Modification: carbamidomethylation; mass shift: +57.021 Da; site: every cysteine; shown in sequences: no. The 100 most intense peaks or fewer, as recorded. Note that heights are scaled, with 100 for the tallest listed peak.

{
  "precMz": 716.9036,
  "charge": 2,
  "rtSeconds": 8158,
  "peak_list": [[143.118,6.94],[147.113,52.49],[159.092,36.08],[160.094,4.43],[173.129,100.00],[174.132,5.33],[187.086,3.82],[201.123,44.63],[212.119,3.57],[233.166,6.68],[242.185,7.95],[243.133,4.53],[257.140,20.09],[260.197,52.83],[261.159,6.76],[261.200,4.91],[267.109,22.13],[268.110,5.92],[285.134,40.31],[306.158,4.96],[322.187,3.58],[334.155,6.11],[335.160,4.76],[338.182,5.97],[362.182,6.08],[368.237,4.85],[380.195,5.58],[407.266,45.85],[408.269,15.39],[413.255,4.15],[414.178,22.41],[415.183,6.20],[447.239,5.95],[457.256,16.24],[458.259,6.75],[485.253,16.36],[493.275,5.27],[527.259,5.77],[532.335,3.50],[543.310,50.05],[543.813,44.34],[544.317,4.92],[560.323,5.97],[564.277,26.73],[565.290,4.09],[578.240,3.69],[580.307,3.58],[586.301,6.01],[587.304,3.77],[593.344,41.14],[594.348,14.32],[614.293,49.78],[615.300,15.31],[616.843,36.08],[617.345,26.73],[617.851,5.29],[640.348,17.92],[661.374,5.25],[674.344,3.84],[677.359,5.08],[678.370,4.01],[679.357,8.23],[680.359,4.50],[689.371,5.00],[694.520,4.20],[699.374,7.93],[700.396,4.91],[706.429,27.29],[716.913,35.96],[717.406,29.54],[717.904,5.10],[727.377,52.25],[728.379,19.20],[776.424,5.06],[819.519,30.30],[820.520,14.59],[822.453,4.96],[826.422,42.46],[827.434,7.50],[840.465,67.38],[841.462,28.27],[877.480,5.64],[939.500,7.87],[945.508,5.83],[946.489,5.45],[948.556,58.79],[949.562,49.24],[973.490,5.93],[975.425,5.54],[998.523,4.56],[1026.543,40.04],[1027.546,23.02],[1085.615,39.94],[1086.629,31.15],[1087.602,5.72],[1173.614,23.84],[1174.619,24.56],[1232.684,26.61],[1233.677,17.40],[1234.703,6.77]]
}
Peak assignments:
* 173.129 = a2
* 840.465 = b7
* 948.556 = y7
* 260.197 = y2
* 147.113 = y1
* 727.377 = b6
* 543.310 = y8²⁺
* 614.293 = b5
* 949.562 = y7 M+1
* 407.266 = y3
* 201.123 = b2
* 543.813 = y8²⁺ M+1
* 593.344 = y4
* 285.134 = int(FH)
* 1026.543 = b8
* 1085.615 = y8
* 159.092 = imm. W
* 616.843 = y9²⁺
* 819.519 = y6
* 841.462 = b7 M+1
* 706.429 = y5
* 617.345 = y9²⁺ M+1
* 1232.684 = y9
* 1174.619 = b9 M+1
* 1173.614 = b9
* 1027.546 = b8 M+1
* 414.178 = int(FHE)
* 267.109 = int(HE)
* 257.140 = int(FH-CO)
* 728.379 = b6 M+1
* 1233.677 = y9 M+1
* 485.253 = b4
* 457.256 = a4
* 408.269 = y3 M+1
* 615.300 = b5 M+1
* 820.520 = y6 M+1
* 594.348 = y4 M+1
* 242.185 = y2-H2O
* 261.159 = int(IF)
* 458.259 = a4 M+1
* 233.166 = int(IF-CO)
* 415.183 = int(FHE) M+1
* 334.155 = int(WF)
* 362.182 = int(HEL-H2O)
* 586.301 = a5
* 560.323 = int(LLWF)
* 447.239 = int(LWF)
* 268.110 = int(HE) M+1
* 527.259 = int(IFHE)
* 380.195 = int(HEL)
* 174.132 = a2 M+1
* 617.851 = y9²⁺ M+2
* 493.275 = int(HELL)
* 306.158 = int(WF-CO)
* 822.453 = b7-H2O
* 544.317 = y8²⁺ M+2
* 261.200 = y2 M+1
* 243.133 = int(EL)
* 160.094 = imm. W M+1
* 413.255 = int(LLW)
* 587.304 = a5 M+1
Call: SIFHELLWFLK
How sure: almost certain
Modifications: none
Elemental formula: C73H105N15O15
Monoisotopic mass: 1431.7915 Da
Mass error: +0.8 ppm
Share of listed intensity explained: 80%
Bond coverage: 9 of 10
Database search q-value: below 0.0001
Order not shown by the fragments: S1-I2

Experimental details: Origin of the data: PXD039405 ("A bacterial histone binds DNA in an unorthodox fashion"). Recorded for this sample: organism: Bdellovibrio bacteriovorus; material: cells; extract: whole cell extract; method: Q Exactive, HCD, 120 min gradient. Protein digestion was performed with trypsin. Fragmentation used: HCD.